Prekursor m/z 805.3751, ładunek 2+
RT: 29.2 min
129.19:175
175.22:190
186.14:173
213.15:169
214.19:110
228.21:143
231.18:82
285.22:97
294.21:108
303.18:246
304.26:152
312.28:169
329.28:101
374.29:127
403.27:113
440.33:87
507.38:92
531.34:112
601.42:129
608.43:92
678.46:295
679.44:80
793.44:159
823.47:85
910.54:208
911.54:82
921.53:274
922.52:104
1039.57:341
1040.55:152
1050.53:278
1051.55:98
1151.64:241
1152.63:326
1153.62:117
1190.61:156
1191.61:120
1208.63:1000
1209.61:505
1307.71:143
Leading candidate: TSNVGTEQDFQVER, very strong, 99%
Modified residues: none
Monoisotopic mass: 1608.7380 Da
Error: -1.4 ppm
Share of listed intensity explained: 59%
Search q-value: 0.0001
Source protein: Uncharacterized protein (A0A913X2N6)
Residues: 145-158
Measured neutral mass: 1608.736 Da
Stretches of unproven order: T1-N3
Peak identities:
175.22: y1
285.22: b3-H2O
303.18: b3
304.26: y2
374.29: a4
403.27: y3
531.34: y4
678.46: y5
679.44: y5 iso1
793.44: y6
921.53: y7
922.52: y7 iso1
1050.53: y8
1051.55: y8 iso1
1151.64: y9
1190.61: b11-NH3 or y10-H2O
1208.63: y10
1209.61: y10 iso1
1307.71: y11

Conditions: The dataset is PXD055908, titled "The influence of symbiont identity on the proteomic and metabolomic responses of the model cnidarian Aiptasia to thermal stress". Taxon: Exaiptasia diaphana. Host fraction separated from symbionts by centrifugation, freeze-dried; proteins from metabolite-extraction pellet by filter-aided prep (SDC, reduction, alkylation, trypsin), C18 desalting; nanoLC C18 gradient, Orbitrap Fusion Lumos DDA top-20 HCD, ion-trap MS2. The sample: material: host tissue fraction (symbionts removed). The digestion used trypsin. The instrument in this experiment was Orbitrap Fusion Lumos; ions were fragmented by HCD. The fragment scans are low resolution (about ±0.5 m/z).